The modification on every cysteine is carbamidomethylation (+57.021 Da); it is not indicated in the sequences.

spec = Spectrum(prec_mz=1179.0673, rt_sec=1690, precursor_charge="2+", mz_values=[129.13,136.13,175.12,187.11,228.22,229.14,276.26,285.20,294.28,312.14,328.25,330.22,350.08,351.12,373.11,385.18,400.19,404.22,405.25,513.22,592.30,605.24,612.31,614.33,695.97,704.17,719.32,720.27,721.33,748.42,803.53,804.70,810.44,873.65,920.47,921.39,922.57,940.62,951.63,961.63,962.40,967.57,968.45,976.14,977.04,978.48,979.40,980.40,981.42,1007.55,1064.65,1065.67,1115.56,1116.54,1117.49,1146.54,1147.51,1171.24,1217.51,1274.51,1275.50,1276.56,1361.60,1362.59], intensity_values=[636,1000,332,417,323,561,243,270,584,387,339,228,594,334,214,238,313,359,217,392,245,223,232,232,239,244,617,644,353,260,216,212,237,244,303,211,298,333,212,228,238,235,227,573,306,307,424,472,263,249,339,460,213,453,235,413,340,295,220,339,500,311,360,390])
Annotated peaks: {"y2": 294.28, "y5": 592.30, "y8": 920.47, "y10": 1146.54, "y11": 1217.51, "y13": 1361.60, "y16(2+)": 873.65, "y18(2+)": 951.63, "b2": 229.14, "b3": 328.25, "b5": 513.22, "b6": 612.31, "b14(2+)": 719.32, "b18(2+)": 940.62, "b19(2+)": 976.14, "y1-18": 129.13, "y2-18": 276.26, "b9-18": 978.48, "b9-17": 979.40, "y8 13C": 921.39, "y10 13C": 1147.51}
Peptide: IDVQGVSCHGSAPERGDNAIFK 0.99
Modifications: only the fixed ones | Chemical formula: C99H157N31O34S | Theoretical neutral mass: 2356.1230 Da | Mass error: -1.2 ppm | Share of listed intensity explained: 36% | Cleavages seen: 13 of 21 | Source protein: Uncharacterized protein YgeY (ygeY, P65809) | Protein's organism: Escherichia coli | Observed mass: 2356.120 Da

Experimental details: The analysed material came from Escherichia coli. Recorded for this sample: material: cell pellet; medium: Mueller-Hinton II broth; time: overnight culture. The digest was prepared with trypsin. Instrument used: Orbitrap Fusion Lumos. Fragmentation used: HCD. Fragment tolerance: 0.5 m/z.